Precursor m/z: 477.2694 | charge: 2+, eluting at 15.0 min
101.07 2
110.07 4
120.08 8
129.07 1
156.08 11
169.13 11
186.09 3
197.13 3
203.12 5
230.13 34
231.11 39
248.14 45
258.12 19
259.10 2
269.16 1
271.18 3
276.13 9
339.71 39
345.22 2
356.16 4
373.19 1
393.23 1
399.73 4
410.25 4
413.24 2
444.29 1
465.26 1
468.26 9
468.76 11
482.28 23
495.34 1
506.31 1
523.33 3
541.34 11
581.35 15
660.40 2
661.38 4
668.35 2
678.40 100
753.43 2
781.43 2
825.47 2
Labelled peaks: 101.07 is a1, 110.07 is H immonium, 120.08 is F immonium, 156.08 is y1, 169.13 is int. PV-CO, 197.13 is int. PV, 248.14 is a2, 258.12 is b2-H2O, 269.16 is y2, 276.13 is b2, 339.71 is y6²⁺, 356.16 is b3-NH3, 373.19 is b3, 399.73 is b7²⁺, 410.25 is int. PVGR, 413.24 is y7²⁺, 465.26 is y4-NH3, 468.26 is prec-H2O²⁺, 468.76 is prec-NH3²⁺, 482.28 is y4, 523.33 is int. PVGRI, 581.35 is y5, 661.38 is y6-NH3, 668.35 is b6-NH3, 678.40 is y6, 781.43 is b7-NH3, 825.47 is y7
Best hit: QFPVGRIH
Est. probability: 99%
Modifications: none | Theoretical neutral mass: 952.5243 Da | Intensity explained: 75% | Cleavages seen: 6 of 7 | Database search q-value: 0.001 | Observed mass: 952.524 Da

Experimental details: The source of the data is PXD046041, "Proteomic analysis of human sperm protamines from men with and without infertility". The sample under study is from Homo sapiens. Sample conditions: material: sperm; extract: acid-extracted protamines, gel bands of protamine 1 and 2. Protease used: chymotrypsin. Measured on Orbitrap Fusion Lumos.